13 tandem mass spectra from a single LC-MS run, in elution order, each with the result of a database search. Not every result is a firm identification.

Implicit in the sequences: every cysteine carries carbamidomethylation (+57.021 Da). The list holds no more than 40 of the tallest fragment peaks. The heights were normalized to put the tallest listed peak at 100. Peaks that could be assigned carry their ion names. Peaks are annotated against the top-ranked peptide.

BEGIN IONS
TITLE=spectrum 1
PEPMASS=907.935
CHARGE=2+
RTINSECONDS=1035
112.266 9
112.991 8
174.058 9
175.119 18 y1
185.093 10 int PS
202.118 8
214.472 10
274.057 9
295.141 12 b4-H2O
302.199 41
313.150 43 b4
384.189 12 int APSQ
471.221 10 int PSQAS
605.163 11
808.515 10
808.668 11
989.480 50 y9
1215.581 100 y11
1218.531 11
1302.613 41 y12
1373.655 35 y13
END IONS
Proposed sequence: GAPSQASPEPVETTESAR at M+1
ID confidence: 90%
Alternative assignments: none found
Elemental formula: C74H120N22O31
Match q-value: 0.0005

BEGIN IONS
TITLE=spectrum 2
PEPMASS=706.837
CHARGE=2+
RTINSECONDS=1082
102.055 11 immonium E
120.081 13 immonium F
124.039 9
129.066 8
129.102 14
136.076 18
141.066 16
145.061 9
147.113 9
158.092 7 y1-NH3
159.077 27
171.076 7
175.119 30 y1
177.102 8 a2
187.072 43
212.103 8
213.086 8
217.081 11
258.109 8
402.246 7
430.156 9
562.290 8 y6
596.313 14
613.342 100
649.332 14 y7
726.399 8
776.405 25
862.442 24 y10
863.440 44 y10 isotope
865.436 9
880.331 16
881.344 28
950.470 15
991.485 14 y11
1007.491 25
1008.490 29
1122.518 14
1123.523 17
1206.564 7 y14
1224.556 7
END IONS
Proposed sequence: GFSGAEGGVSGAGTTR at M+2
ID confidence: 90%
Alternative assignments: none found
Elemental formula: C57H91N19O23
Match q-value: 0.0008

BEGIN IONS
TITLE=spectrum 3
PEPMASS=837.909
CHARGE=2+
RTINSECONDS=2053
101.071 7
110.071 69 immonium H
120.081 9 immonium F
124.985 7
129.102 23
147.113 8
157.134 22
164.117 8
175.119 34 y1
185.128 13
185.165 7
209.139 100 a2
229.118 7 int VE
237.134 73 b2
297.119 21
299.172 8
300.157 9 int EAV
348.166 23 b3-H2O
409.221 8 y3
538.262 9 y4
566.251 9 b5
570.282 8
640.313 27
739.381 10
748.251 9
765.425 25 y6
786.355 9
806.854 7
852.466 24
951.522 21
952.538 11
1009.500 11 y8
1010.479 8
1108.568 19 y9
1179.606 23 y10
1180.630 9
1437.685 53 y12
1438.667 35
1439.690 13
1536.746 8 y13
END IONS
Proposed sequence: HVEEAVEDVKESFR at M+1
ID confidence: 99%
Alternative assignments: none found
Elemental formula: C72H112N20O26
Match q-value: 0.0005

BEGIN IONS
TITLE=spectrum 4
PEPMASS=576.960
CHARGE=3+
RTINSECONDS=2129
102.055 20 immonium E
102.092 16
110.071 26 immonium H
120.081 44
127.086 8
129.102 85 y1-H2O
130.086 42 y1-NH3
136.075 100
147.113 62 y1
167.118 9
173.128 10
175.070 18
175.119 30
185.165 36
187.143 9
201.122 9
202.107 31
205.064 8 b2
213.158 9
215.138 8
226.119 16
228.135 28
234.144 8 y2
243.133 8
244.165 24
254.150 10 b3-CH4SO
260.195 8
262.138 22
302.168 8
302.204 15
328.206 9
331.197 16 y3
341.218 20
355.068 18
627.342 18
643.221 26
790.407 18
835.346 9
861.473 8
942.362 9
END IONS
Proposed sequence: M[+15.9949]GLATIEGQTHELPSK at M+1
ID confidence: 35%
Alternative assignments: AGDKAALKSAYDEYVK (prob. 20%); another sequence or form (prob. 45%)
The evidence is split between these peptides.

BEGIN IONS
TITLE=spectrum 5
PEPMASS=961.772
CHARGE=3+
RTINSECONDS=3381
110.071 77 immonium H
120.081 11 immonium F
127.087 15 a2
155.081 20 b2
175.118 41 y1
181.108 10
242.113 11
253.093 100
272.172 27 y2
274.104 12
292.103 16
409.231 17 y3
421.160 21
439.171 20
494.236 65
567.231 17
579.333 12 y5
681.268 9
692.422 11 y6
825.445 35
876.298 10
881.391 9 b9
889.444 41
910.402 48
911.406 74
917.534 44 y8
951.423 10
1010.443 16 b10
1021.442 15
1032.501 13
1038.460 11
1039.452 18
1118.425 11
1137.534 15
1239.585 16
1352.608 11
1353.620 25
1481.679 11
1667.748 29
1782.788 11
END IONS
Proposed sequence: GPLDTPN[+0.9840]QGETFETESM[+15.9949]DPQLAVHPR
ID confidence: 70%
Alternative assignments: GPLDTPNQ[+0.9840]GETFETESM[+15.9949]DPQLAVHPR (prob. 15%)

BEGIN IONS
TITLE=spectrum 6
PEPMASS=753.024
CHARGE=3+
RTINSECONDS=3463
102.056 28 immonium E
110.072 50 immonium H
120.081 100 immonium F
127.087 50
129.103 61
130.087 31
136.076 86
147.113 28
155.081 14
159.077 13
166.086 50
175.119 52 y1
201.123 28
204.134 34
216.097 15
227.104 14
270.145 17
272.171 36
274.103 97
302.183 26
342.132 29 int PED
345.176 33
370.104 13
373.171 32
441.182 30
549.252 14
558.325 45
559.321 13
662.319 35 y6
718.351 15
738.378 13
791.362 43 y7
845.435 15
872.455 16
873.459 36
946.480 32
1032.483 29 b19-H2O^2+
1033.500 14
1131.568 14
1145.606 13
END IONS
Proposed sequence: HQLELFEAGPEDVESNTQGR at M+1
ID confidence: 50%
Alternative assignments: another sequence or form (prob. 50%)

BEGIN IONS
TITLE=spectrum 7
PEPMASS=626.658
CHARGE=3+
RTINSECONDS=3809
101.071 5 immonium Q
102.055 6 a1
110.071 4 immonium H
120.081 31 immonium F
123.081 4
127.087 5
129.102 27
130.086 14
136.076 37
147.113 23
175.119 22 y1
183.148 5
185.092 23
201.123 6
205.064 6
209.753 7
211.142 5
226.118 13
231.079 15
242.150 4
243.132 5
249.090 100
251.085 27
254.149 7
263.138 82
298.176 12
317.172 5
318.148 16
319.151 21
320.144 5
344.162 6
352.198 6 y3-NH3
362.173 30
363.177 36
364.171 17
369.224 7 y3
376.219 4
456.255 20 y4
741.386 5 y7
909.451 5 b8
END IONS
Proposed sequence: EFGHPLEVVQDGISPPR at M+1
ID confidence: 75%
Alternative assignments: another sequence or form (prob. 25%)

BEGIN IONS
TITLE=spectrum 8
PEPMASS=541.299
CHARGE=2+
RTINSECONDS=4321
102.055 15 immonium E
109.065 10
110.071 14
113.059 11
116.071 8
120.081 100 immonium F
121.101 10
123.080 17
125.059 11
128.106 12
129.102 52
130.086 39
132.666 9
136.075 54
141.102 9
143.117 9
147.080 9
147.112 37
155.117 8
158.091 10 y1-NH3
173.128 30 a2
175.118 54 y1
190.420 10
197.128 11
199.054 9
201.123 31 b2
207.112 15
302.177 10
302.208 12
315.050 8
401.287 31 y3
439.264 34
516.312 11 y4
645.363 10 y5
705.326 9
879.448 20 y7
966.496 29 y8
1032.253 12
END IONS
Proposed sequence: ISSFEDILR at M+2
ID confidence: 90%
Alternative assignments: none found
Elemental formula: C48H78N12O16
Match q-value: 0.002

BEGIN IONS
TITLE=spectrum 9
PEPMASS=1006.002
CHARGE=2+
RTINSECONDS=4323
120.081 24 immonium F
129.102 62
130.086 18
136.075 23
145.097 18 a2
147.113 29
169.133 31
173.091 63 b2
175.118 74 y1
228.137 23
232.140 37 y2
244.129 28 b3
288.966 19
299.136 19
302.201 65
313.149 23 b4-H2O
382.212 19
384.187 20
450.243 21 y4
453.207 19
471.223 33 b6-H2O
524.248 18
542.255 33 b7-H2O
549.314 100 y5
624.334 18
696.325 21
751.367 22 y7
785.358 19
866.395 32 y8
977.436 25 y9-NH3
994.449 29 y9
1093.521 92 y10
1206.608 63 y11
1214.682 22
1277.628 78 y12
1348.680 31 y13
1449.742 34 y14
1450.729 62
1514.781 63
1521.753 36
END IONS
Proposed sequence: TAASSAATAAIVQDSDVAFGR at M+2
ID confidence: 98%
Alternative assignments: none found
Elemental formula: C84H137N25O32
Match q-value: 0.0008

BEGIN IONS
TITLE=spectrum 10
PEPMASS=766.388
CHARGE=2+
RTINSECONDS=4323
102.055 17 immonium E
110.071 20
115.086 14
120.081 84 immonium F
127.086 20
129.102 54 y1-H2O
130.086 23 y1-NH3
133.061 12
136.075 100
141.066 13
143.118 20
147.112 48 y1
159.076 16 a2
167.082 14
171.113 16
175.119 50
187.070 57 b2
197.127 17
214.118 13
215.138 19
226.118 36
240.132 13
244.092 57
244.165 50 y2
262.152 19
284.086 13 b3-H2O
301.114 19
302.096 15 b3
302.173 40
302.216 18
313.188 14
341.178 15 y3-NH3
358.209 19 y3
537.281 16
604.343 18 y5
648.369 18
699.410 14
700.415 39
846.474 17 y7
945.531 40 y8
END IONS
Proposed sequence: GEDQ[+0.9840]GVVLEFVNPK
ID confidence: 55%
Alternative assignments: GEDQGVVLEFVNPK at M+1 (prob. 30%)
Either deamidation, or the instrument picked a heavier isotope.

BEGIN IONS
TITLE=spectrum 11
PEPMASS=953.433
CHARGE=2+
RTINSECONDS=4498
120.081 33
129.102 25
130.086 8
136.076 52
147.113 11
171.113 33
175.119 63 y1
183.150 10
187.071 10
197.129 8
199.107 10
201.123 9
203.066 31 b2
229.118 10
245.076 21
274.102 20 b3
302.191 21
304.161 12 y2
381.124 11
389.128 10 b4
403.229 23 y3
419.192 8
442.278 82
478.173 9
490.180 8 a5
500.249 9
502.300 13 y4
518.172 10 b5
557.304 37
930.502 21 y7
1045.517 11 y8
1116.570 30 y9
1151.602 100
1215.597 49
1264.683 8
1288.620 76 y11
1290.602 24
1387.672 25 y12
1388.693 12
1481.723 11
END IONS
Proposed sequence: SDADEVGDADEWIVVER at M+1
ID confidence: 99%
Alternative assignments: none found
Elemental formula: C80H121N21O33
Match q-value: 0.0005

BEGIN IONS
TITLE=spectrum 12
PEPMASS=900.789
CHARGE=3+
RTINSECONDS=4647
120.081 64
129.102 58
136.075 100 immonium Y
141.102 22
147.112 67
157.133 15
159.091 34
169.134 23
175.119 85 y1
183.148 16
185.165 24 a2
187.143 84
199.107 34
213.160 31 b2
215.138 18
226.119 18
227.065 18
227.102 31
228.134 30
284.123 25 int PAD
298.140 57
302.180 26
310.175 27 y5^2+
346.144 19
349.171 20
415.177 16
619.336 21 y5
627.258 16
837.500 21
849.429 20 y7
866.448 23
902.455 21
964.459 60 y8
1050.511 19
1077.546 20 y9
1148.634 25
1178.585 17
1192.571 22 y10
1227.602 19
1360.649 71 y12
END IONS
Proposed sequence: VLVAYSGKDEYIPADLDTEELTTR at M+2
ID confidence: 90%
Alternative assignments: none found
Elemental formula: C119H188N28O43
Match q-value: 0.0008

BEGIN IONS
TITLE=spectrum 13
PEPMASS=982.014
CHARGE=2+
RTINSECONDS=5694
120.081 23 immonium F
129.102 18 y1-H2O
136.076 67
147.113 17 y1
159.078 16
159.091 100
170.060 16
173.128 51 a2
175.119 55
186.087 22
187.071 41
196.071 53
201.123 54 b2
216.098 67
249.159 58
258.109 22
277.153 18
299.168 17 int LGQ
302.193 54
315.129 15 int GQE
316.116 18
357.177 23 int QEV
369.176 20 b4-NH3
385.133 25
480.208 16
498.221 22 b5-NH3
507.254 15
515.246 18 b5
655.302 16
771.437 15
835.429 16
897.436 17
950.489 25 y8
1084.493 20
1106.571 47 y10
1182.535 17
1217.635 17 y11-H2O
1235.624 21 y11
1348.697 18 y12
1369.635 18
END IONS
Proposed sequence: SLGQEVLEGVTAEQQFVK at M+1
ID confidence: 90%
Alternative assignments: none found
Elemental formula: C86H140N22O30
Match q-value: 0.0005

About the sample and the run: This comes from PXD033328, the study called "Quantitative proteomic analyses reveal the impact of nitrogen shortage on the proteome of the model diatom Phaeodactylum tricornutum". The sample under study is from Phaeodactylum tricornutum. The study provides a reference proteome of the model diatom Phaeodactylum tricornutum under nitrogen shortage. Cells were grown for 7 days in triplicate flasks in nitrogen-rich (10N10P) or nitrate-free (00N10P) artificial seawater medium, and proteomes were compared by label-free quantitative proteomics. Experimental condition: strain: Pt1 CCMP2561; material: cells; time: 7 days. Digestion enzyme: trypsin. The spectra come from Q Exactive HF, and fragmentation was by HCD.